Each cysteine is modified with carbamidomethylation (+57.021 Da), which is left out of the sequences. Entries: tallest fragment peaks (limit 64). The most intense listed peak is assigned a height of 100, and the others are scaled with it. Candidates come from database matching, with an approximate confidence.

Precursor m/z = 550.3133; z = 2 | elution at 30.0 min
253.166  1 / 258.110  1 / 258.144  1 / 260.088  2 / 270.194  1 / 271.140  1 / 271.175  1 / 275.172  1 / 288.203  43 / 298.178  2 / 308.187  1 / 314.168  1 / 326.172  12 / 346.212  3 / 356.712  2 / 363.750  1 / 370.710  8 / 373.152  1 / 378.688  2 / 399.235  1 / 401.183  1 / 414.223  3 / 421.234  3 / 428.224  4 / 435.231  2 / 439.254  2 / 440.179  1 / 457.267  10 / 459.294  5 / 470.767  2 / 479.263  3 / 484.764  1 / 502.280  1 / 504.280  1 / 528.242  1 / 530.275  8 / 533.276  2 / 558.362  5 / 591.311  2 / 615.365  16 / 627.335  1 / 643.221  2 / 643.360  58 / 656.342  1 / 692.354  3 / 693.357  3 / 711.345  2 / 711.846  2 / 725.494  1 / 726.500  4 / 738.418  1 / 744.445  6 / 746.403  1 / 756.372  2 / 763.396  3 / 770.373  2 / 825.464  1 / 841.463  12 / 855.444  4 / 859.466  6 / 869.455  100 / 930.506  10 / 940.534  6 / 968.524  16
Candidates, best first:
1. LREMIPEVL 99%
Precursor error: +1.2 ppm; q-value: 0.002; Organism: Myxococcus xanthus; Termini: one end was not made by the enzyme; Order not shown by the fragments: L1-R2
Ion assignments: 457.27 -> y4, 270.19 -> b2, 399.24 -> b3, 530.28 -> b4, 643.36 -> b5, 370.71 -> b6^2, 869.46 -> b7, 435.23 -> b7^2, 968.52 -> b8, 484.76 -> b8^2, 439.25 -> y4-H2O, 253.17 -> b2-NH3, 502.28 -> a4, 615.37 -> a5, 841.46 -> a7, 940.53 -> a8, 326.17 -> internal PEV

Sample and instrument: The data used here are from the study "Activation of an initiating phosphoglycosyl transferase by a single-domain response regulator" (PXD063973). The biological material was derived from Myxococcus xanthus DK 1622. Sample conditions: strain: DK1622 background; material: cells. Protein cleavage by trypsin. Which instrument and fragmentation? Orbitrap Exploris 480 and HCD.